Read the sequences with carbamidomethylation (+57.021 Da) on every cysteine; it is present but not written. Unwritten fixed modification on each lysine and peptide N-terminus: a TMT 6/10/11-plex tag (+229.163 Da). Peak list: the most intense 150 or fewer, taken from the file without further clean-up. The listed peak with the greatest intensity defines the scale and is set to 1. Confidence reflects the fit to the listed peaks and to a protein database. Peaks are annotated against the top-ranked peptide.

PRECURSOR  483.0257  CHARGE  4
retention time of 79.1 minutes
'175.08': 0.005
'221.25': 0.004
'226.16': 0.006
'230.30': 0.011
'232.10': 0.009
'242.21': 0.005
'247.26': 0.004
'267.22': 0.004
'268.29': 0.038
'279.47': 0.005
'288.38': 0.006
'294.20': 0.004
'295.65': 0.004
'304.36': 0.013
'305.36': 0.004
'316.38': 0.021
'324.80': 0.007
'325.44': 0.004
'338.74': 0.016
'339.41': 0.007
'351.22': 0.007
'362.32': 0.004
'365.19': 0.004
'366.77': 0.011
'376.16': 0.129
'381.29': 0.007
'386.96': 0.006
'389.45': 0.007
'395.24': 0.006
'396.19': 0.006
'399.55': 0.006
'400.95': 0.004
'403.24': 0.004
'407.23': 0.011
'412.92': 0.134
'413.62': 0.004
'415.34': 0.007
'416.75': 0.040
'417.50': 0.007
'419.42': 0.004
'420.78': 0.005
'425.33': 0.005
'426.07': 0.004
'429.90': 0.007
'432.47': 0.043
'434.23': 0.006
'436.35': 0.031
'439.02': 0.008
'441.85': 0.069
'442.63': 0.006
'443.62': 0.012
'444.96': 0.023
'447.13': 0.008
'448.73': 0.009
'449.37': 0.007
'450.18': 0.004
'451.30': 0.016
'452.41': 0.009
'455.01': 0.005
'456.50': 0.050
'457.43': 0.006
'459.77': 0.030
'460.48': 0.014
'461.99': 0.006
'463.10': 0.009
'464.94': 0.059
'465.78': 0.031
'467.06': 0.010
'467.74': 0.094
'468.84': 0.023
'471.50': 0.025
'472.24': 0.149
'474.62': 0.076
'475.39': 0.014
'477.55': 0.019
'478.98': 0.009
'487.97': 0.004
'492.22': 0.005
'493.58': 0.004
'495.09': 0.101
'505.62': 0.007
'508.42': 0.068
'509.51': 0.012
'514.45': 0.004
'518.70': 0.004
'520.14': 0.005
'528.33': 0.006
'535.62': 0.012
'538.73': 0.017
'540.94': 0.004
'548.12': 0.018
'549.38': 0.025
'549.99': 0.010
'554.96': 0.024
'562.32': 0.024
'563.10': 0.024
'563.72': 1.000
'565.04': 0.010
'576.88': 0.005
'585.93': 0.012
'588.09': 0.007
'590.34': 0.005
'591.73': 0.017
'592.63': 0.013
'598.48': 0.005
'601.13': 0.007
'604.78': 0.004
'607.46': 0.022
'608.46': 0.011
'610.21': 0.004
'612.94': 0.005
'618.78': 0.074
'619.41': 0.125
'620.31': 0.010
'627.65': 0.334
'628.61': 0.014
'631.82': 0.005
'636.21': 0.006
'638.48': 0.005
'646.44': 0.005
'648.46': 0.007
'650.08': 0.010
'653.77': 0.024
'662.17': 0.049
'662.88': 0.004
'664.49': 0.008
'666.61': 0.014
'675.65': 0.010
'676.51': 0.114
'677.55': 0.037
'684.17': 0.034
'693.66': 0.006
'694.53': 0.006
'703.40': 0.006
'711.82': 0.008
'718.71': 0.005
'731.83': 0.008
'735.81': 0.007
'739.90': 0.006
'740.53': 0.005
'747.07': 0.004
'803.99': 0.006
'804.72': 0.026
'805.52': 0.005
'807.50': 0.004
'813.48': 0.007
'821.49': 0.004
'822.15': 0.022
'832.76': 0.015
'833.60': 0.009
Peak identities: y9^3 376.16; b5^2 471.50; y8^2 495.09; y4 508.42; y4 iso1 509.51; b6^2 549.38; y9^2 563.72; y5 607.46; y5 iso1 608.46; y10^2 627.65; b8^2 662.17; b3 676.51; b3 iso1 677.55; y11^2 684.17; b4 804.72
Proposed peptide: WFLQHRPQVGYIR - 99%
Chemical formula: C89[13C]4H138N25[15N]O19
Matched intensity: 49%
Bond coverage: 7 of 12
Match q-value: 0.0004
Observed mass: 1928.074 Da
Order not shown by the fragments: W1-F2, P7-Q8, G10-R13

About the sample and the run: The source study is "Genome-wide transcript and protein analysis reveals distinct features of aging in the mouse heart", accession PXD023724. Derived from Mus musculus. The sample: strain: Diversity Outbred; material: heart; mixed in run: 10 mice of ages 6, 12 and 18 months, both sexes. The digest was prepared with trypsin. MS2 spectra: CID, acquired on Orbitrap Fusion. MS2 resolution: low (0.5 m/z tolerance).